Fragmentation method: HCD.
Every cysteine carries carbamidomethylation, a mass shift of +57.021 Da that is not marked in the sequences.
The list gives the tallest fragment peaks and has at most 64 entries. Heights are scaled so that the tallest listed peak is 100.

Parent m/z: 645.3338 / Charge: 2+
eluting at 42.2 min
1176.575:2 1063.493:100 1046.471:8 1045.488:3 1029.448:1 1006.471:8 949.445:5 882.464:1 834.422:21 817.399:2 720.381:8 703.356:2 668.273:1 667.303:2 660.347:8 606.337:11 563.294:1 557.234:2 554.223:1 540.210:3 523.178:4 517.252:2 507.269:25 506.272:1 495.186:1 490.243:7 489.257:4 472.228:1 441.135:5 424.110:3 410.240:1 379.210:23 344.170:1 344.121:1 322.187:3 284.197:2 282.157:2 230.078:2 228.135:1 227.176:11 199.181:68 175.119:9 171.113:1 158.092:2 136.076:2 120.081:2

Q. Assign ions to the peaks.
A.
y1: 175.12
y2: 322.19
y3: 379.21
y4: 507.27
y5: 606.34
y6: 720.38
y7: 834.42
y8: 949.45
y9: 1006.47
y10: 1063.49
y11: 1176.58
b2: 227.18
b3: 284.20
y1-NH3: 158.09
y4-H2O: 489.26
y4-NH3: 490.24
y6-NH3: 703.36
y7-NH3: 817.40
y10-H2O: 1045.49
y10-NH3: 1046.47
b7-NH3: 667.30
a2: 199.18
internal-IG: 171.11
internal-VQ: 228.14
internal-DN: 230.08
internal-DNN: 344.12
Imm-F: 120.08

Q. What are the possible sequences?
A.
1) LIGGDNNVQGFR [99%]

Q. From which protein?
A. Kelch-like protein 22 (KLHL22, Q53GT1), residues 353 to 364.